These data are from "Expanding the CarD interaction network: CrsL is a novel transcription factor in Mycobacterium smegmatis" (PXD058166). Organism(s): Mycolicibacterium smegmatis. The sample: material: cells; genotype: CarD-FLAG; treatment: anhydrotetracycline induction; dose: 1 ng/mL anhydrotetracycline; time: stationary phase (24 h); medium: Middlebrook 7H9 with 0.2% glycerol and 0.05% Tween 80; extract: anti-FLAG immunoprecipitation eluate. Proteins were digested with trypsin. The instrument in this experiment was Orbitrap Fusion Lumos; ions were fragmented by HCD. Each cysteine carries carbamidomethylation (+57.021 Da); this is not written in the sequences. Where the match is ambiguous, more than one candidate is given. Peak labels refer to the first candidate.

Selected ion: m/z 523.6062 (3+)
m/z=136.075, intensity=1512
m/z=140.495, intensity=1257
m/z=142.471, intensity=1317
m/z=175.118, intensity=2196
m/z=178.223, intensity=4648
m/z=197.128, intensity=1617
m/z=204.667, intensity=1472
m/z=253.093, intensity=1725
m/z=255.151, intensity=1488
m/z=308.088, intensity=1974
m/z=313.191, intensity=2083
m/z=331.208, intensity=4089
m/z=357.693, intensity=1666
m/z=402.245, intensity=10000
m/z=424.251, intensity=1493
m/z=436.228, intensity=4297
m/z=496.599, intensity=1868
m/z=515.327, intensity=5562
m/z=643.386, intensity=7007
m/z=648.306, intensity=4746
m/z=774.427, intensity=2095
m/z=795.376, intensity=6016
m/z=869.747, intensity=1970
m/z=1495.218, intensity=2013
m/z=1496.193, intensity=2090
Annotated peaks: 175.12 is y1; 331.21 is y3; 402.25 is y4; 515.33 is y5; 643.39 is y6; 774.43 is y7; 436.23 is b4; 648.31 is b6; 795.38 is b7; 197.13 is int(VP)
Possible peptides:
#1 HQAVPDFMQIAGVR (99%)
Modified residues: none
Calculated monoisotopic mass: 1567.7929 Da
Mass error: +2.4 ppm
Intensity explained: 62%
Bond coverage: 8 of 13
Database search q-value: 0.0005
Protein match: Branched-chain amino acid ABC transporter permease protein (MSMEI_2905, I7GA72)
Position in protein: 88-101
Residues the ladder does not order: H1-V4, P5-D6, G12-V13